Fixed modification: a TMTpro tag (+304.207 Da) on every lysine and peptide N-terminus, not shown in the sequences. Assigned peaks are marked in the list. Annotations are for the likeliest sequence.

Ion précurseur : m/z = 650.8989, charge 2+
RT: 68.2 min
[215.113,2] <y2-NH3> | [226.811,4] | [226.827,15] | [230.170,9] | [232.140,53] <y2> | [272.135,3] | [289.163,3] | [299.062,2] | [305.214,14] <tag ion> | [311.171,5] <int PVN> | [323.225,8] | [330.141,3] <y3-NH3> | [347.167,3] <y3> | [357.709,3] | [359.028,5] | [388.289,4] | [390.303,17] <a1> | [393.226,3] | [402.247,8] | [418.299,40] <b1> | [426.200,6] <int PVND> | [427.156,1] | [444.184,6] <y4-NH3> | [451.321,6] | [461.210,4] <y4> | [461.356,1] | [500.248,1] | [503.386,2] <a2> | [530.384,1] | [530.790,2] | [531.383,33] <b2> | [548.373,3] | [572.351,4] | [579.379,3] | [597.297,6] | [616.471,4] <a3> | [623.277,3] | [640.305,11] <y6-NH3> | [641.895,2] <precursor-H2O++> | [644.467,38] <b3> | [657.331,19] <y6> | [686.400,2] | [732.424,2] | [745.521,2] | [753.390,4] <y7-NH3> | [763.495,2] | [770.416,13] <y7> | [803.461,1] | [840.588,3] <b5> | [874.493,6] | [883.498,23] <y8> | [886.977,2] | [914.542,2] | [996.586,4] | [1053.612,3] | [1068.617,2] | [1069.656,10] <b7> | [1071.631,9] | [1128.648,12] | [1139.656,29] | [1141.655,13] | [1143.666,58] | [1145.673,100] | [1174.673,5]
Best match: IILPVNDGR 0.99
Mods: only the fixed ones
Monoisotopic mass: 1299.7835 Da
Mass error: -0.2 ppm
Share of listed intensity explained: 47%
Precursor neutral mass: 1299.783 Da
Order taken from the database: P4-V5, G8-R9

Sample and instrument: The protease used was trypsin. MS used: Orbitrap Fusion Lumos.